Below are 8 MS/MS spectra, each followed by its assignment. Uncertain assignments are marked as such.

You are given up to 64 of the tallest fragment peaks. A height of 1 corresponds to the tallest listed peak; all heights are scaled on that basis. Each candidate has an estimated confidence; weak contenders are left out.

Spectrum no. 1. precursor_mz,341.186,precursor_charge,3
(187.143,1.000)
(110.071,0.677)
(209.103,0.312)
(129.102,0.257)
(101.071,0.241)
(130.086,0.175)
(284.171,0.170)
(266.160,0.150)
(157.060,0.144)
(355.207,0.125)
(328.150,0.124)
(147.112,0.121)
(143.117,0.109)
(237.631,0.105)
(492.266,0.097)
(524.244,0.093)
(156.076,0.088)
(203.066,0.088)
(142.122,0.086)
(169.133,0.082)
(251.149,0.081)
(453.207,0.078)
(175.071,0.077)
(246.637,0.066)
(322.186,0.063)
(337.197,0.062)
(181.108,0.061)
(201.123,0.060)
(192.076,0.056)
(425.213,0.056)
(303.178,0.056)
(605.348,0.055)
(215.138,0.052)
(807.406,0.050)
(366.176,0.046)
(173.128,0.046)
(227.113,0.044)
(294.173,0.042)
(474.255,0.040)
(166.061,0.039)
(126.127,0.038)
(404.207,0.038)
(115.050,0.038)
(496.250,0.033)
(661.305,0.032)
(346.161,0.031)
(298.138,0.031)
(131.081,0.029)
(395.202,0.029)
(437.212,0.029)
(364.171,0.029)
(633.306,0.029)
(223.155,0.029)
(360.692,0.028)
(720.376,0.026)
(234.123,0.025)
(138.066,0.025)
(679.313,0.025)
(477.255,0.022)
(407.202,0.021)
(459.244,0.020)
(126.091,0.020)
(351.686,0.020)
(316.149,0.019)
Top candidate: TLSDLHAHK - high, 99%
Modified residues: none
Calculated monoisotopic mass: 1020.5352 Da
Bond coverage: 7 of 8
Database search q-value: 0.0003
Neutral mass: 1020.536 Da
Residues whose order the peaks leave open: T1-L2
Annotation: 110.07 is immonium H, 129.10 is y1-H2O, 130.09 is y1-NH3, 147.11 is y1, 173.13 is internal LS-CO, 175.07 is internal SD-CO, 181.11 is internal HA-CO, 187.14 is a2, 201.12 is internal LS, 203.07 is internal SD, 209.10 is internal HA, 215.14 is b2, 223.16 is internal LH-CO, 246.64 is y4^2, 251.15 is internal LH, 266.16 is y2-H2O, 284.17 is y2, 298.14 is internal LSD-H2O, 303.18 is y5^2, 316.15 is internal LSD, 322.19 is internal LHA, 337.20 is y3-H2O, 346.16 is internal HAH, 351.69 is y6-H2O^2, 355.21 is y3, 360.69 is y6^2, 366.18 is internal DLH, 395.20 is y7-H2O^2, 404.21 is y7^2, 437.21 is internal DLHA, 453.21 is internal SDLH, 459.24 is internal LHAH, 474.26 is y4-H2O, 492.27 is y4, 605.35 is y5, 720.38 is y6, 807.41 is y7

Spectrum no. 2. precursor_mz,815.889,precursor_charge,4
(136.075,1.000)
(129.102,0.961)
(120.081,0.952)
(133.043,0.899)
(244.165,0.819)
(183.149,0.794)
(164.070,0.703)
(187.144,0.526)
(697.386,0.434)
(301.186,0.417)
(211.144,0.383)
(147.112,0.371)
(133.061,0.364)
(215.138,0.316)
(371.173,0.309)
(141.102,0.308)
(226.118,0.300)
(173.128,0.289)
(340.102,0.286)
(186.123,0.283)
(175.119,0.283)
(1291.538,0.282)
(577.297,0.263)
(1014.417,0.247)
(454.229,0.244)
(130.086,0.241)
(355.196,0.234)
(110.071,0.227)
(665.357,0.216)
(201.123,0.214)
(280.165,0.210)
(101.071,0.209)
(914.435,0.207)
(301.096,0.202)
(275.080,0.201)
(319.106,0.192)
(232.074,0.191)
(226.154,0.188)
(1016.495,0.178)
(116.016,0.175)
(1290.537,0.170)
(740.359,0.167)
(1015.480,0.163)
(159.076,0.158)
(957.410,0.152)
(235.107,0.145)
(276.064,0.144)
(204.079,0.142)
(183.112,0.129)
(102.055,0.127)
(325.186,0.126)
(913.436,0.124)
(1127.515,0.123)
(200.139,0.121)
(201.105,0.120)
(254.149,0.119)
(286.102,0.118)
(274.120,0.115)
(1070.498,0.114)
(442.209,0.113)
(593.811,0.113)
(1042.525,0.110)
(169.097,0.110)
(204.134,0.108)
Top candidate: [Carbamidomethyl]-KLYDYC[Carbamidomethyl]NIPLC[Carbamidomethyl]ASLSSFEC[Carbamidomethyl]GKPQVEPK - very low, 35%; alternatively another sequence or form - medium, 65%
Neutral mass: 3259.527 Da
Annotation: 101.07 is immonium Q, 102.06 is immonium E, 120.08 is immonium F, 129.10 is y1-H2O, 130.09 is y1-NH3, 133.04 is immonium C(cam), 136.08 is immonium Y, 141.10 is b2-H2O^2, 147.11 is y1, 186.12 is b1, 226.15 is y2-H2O, 244.17 is y2, 301.10 is internal C[Carbamidomethyl]AS-H2O, 319.11 is internal C[Carbamidomethyl]AS, 325.19 is internal NIP, 355.20 is y3-H2O, 371.17 is internal PLC[Carbamidomethyl], 442.21 is internal PLC[Carbamidomethyl]A, 454.23 is internal PQVE, 577.30 is b4, 697.39 is y6, 740.36 is b5, 1042.53 is y9, 1127.52 is b8

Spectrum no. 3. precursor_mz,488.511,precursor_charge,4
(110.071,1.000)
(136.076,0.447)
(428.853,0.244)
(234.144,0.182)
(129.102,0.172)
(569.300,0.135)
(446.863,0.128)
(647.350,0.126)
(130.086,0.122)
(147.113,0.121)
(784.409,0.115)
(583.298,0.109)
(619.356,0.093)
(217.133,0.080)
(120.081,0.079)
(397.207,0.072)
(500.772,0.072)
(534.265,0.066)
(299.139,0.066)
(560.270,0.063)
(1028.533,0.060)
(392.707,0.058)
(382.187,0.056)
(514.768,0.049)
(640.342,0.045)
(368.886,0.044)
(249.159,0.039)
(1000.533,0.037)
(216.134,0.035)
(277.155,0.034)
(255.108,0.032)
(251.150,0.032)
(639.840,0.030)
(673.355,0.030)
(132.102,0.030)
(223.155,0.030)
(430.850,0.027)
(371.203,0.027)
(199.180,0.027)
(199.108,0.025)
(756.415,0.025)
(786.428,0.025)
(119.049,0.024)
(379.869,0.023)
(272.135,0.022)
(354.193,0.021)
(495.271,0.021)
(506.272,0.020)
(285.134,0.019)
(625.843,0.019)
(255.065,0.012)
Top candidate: DRVYIHPFHLLYYSK - high, 99%
Modified residues: none
Calculated monoisotopic mass: 1950.0152 Da
Bond coverage: 12 of 14
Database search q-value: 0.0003
Protein's organism: Rattus norvegicus
Neutral mass: 1950.015 Da
Residues whose order the peaks leave open: D1-R2, P7-F8
Annotation: 110.07 is immonium H, 120.08 is immonium F, 129.10 is y1-H2O, 130.09 is y1-NH3, 136.08 is immonium Y, 147.11 is y1, 199.11 is y3^2, 216.13 is y2-H2O, 223.16 is internal IH-CO, 234.14 is y2, 249.16 is internal YI-CO, 251.15 is internal IH, 255.11 is b2-NH3, 272.14 is b2, 277.16 is internal YI, 285.13 is internal FH, 371.20 is b3, 382.19 is internal HPF, 392.71 is b6^2, 397.21 is y3, 495.27 is internal IHPF, 506.27 is a4, 514.77 is b8^2, 534.27 is b4, 560.27 is y4, 583.30 is b9^2, 619.36 is a5, 639.84 is b10^2, 640.34 is b10^2 isotope, 647.35 is b5, 673.36 is y5, 756.42 is a6, 784.41 is b6, 1000.53 is a8, 1028.53 is b8

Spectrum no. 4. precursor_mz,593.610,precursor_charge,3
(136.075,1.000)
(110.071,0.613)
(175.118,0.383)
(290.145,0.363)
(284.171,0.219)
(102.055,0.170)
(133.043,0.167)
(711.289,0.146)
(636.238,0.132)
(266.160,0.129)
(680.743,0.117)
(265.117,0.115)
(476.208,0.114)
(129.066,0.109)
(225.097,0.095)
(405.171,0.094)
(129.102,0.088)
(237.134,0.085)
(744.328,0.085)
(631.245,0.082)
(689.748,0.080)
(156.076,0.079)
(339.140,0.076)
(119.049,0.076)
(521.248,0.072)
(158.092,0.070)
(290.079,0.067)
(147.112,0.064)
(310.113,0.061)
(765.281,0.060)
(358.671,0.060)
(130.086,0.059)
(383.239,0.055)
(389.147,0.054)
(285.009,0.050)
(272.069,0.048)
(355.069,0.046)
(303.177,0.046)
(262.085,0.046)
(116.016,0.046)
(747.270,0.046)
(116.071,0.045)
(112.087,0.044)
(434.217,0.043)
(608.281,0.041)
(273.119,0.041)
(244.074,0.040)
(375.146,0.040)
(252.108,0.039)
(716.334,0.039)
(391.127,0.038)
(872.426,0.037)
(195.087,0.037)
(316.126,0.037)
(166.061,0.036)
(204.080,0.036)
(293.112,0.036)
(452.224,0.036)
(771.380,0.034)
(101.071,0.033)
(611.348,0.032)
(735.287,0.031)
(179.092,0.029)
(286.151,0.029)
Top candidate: YESHNLYTC[Carbamidomethyl]EVVHK - high, 98%
Modified residues: carbamidomethylation on C9
Calculated monoisotopic mass: 1777.8094 Da
Bond coverage: 9 of 13
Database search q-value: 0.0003
Neutral mass: 1777.808 Da
Residues whose order the peaks leave open: Y1-E2, S3-N5, E10-V11
Annotation: 102.06 is immonium E, 110.07 is immonium H, 129.10 is y1-H2O, 130.09 is y1-NH3, 133.04 is immonium C(cam), 136.08 is immonium Y, 147.11 is y1, 265.12 is a2, 266.16 is y2-H2O, 284.17 is y2, 293.11 is b2, 316.13 is b5^2, 339.14 is internal SHN, 383.24 is y3, 389.15 is internal C[Carbamidomethyl]EV, 391.13 is internal TC[Carbamidomethyl]E, 452.22 is internal SHNL, 611.35 is y5, 631.25 is b5, 716.33 is a6, 744.33 is b6, 771.38 is y6, 872.43 is y7

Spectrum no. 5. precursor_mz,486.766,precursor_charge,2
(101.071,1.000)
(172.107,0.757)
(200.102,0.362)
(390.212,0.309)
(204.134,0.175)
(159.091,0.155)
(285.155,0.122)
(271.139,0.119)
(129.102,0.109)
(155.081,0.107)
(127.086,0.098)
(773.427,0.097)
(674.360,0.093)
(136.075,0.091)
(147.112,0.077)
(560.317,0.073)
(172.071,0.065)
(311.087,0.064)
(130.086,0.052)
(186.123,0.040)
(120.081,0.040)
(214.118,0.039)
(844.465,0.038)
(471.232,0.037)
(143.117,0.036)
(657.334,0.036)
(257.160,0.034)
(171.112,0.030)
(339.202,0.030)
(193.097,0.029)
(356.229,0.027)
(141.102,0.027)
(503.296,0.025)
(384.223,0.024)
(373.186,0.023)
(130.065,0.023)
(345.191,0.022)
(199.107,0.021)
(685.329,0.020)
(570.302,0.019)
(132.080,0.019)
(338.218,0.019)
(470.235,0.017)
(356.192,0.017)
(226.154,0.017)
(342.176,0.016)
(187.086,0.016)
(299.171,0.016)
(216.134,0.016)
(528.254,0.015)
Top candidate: [Carbamidomethyl]-AAVNGLWGK - fairly high, 90%
Modified residues: carbamidomethylation on the N-terminus
Calculated monoisotopic mass: 971.5189 Da
Bond coverage: 8 of 8
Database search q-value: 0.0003
Neutral mass: 971.517 Da
Residues whose order the peaks leave open: none
Annotation: 101.07 is a1, 129.10 is y1-H2O, 130.09 is y1-NH3, 143.12 is internal AV-CO, 147.11 is y1, 159.09 is immonium W, 171.11 is internal AV, 172.07 is internal NG, 172.11 is a2, 186.12 is y2-H2O, 200.10 is b2, 204.13 is y2, 214.12 is internal VN, 271.14 is internal VNG, 285.16 is internal AVN, 299.17 is b3, 342.18 is internal AVNG, 373.19 is y3-NH3, 384.22 is internal VNGL, 390.21 is y3, 470.24 is b5, 471.23 is internal NGLW, 503.30 is y4, 560.32 is y5, 657.33 is y6-NH3, 674.36 is y6, 773.43 is y7, 844.47 is y8

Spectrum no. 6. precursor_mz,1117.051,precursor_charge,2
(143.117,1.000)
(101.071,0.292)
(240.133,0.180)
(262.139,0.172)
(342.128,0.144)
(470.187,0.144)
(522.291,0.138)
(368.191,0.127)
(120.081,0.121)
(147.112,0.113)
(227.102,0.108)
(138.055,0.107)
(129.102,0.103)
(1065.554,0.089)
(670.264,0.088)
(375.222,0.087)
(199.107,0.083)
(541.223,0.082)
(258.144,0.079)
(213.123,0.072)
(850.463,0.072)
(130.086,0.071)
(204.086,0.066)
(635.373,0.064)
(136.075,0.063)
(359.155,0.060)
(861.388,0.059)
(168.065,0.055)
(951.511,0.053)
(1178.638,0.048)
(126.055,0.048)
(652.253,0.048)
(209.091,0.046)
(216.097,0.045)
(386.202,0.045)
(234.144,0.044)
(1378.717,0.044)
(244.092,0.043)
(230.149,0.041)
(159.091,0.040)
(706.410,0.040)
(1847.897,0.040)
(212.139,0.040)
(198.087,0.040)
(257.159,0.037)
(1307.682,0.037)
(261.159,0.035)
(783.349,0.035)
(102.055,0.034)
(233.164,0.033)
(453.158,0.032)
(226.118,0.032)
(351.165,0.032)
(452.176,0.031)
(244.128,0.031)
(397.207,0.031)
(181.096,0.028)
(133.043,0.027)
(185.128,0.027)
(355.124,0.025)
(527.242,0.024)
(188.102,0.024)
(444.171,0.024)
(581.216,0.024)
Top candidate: [Carbamidomethyl]-LSQPEDQAEINTGSALFIDK - medium, 70%; alternatively another sequence or form - very low, 30%
Neutral mass: 2232.087 Da
Annotation: 101.07 is immonium Q, 102.06 is immonium E, 120.08 is immonium F, 129.10 is y1-H2O, 130.09 is y1-NH3, 143.12 is a1, 147.11 is y1, 185.13 is internal AL, 188.10 is internal SQ-CO, 198.09 is internal SQ-H2O, 199.11 is internal PE-CO, 209.09 is internal PE-H2O, 216.10 is internal SQ, 226.12 is internal QP, 227.10 is internal PE, 230.15 is a2, 233.16 is internal LF-CO, 240.13 is b2-H2O, 244.09 is internal DQ, 244.13 is y2-H2O, 258.14 is b2, 261.16 is internal LF, 262.14 is y2, 342.13 is internal PED, 368.19 is b3-H2O, 375.22 is y3, 386.20 is b3, 444.17 is internal EDQA, 470.19 is internal QPED, 522.29 is y4, 541.22 is internal PEDQA, 635.37 is y5, 670.26 is internal PEDQAE, 706.41 is y6, 850.46 is y8, 951.51 is y9, 1065.55 is y10, 1178.64 is y11, 1307.68 is y12, 1378.72 is y13, 1847.90 is y17

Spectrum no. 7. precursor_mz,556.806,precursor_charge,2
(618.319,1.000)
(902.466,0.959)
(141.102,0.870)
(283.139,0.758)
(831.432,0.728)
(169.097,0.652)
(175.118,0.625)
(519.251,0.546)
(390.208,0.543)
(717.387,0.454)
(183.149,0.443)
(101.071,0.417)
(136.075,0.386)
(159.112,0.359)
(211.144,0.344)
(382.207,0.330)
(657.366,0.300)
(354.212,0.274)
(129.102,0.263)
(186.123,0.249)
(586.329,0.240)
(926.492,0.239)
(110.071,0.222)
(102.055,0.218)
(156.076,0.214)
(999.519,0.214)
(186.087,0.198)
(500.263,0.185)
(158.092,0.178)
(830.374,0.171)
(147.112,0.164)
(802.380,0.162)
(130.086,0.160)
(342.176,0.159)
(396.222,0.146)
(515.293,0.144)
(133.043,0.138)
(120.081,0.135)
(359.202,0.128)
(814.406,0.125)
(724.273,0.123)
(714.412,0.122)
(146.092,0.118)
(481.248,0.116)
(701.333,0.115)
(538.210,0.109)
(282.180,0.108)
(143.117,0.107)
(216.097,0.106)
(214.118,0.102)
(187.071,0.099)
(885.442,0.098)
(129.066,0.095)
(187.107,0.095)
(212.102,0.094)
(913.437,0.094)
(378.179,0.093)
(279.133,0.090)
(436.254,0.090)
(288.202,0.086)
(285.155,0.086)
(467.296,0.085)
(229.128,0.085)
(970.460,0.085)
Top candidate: LPANVVEGSAR - high, 99%
Modified residues: none
Calculated monoisotopic mass: 1111.5986 Da
Bond coverage: 8 of 10
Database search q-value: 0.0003
Neutral mass: 1111.597 Da
Residues whose order the peaks leave open: G8-A10
Annotation: 102.06 is immonium E, 141.10 is internal PA-CO, 158.09 is y1-NH3, 169.10 is internal PA, 175.12 is y1, 183.15 is a2, 186.09 is internal AN, 186.12 is internal NV-CO, 187.07 is internal EG, 211.14 is b2, 214.12 is internal NV, 216.10 is internal GSA, 229.13 is y2-NH3, 282.18 is b3, 283.14 is internal PAN, 285.16 is internal ANV, 382.21 is internal PANV, 390.21 is y4, 396.22 is b4, 500.26 is y10^2, 519.25 is y5, 618.32 is y6, 717.39 is y7, 814.41 is y8-NH3, 831.43 is y8, 885.44 is y9-NH3, 902.47 is y9, 999.52 is y10

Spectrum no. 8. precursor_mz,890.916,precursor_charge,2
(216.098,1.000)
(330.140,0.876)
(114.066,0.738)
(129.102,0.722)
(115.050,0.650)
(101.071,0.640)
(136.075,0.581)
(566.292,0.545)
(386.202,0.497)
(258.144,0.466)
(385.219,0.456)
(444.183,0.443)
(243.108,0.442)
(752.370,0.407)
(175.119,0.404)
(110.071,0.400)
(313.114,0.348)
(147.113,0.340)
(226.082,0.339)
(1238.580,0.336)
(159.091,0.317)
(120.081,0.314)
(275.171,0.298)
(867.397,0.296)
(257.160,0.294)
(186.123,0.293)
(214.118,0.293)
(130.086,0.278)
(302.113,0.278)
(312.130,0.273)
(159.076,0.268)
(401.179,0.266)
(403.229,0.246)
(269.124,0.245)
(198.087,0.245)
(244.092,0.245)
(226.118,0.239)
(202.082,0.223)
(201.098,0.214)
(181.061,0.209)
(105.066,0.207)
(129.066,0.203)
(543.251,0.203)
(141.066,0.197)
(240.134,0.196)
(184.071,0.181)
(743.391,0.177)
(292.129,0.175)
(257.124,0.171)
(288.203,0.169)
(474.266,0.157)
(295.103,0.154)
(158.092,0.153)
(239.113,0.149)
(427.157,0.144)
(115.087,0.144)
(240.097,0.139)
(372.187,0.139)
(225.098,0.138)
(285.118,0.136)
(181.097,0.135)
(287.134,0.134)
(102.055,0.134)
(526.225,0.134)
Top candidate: [Carbamyl]-ASQNVGTNVDWYQQK - fairly high, 85%; alternatively another sequence or form - very low, 15%
Modified residues: carbamylation on the N-terminus
Calculated monoisotopic mass: 1779.8176 Da
Bond coverage: 11 of 14
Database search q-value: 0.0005
Protein's organism: Rattus norvegicus
Neutral mass: 1779.817 Da
Residues whose order the peaks leave open: G6-V9
Annotation: 101.07 is immonium Q, 115.05 is b1, 129.10 is y1-H2O, 130.09 is y1-NH3, 136.08 is immonium Y, 141.07 is internal GT-H2O, 147.11 is y1, 159.08 is internal GT, 159.09 is immonium W, 184.07 is b2-H2O, 186.12 is internal NV-CO, 198.09 is internal SQ-H2O, 202.08 is b2, 214.12 is internal NV, 216.10 is internal SQ, 243.11 is internal QN, 257.12 is internal QQ, 257.16 is y2-H2O, 258.14 is y2-NH3, 275.17 is y2, 292.13 is internal YQ, 302.11 is internal DW, 312.13 is b3-H2O, 313.11 is b3-NH3, 330.14 is b3, 372.19 is internal NVGT, 385.22 is y3-H2O, 386.20 is y3-NH3, 401.18 is internal VDW, 403.23 is y3, 427.16 is b4-NH3, 444.18 is b4, 526.23 is b5-NH3, 543.25 is b5, 566.29 is y4, 752.37 is y5, 867.40 is y6, 1238.58 is y10

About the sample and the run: The sample originates from Rattus norvegicus. The digestion used trypsin.